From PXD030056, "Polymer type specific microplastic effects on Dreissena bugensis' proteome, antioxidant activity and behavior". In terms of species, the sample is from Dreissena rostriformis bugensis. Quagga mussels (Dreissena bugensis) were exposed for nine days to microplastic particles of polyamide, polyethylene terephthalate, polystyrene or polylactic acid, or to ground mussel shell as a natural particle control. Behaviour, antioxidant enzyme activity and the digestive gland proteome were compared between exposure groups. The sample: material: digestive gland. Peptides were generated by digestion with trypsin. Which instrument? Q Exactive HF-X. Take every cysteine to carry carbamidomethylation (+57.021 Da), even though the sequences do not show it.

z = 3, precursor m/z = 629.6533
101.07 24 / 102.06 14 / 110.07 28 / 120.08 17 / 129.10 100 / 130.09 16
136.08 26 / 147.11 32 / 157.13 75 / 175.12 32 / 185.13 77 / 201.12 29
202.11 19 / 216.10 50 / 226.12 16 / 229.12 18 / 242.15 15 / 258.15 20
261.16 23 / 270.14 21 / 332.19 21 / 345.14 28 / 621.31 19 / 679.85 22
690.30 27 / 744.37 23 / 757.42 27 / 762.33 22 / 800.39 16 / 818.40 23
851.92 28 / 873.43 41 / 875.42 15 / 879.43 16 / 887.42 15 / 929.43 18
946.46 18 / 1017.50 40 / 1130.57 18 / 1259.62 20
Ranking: {"LASQEVELAQKNEDANK": "99%"}
Mods: none | Chemical formula: C78H131N23O31 | Error: -0.0 ppm | Matched intensity: 69% | Cleavages seen: 11 of 16 | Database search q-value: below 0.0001 | Precursor neutral mass: 1885.938 Da | Residues whose order the peaks leave open: L1-A2, S3-Q4, E7-L8, N12-D14
Peak annotations: 101.07 imm Q, 102.06 imm E, 129.10 y1-H2O, 130.09 y1-NH3, 147.11 y1, 157.13 a2, 185.13 b2, 201.12 int(EV-CO), 216.10 int(SQ), 229.12 int(EV), 261.16 y2, 332.19 y3, 345.14 int(SQE), 621.31 y11-H2O²⁺, 679.85 y12²⁺, 690.30 y6, 744.37 y13²⁺, 800.39 y7-H2O, 818.40 y7, 851.92 y15²⁺, 929.43 y8-NH3, 946.46 y8, 1017.50 y9, 1259.62 y11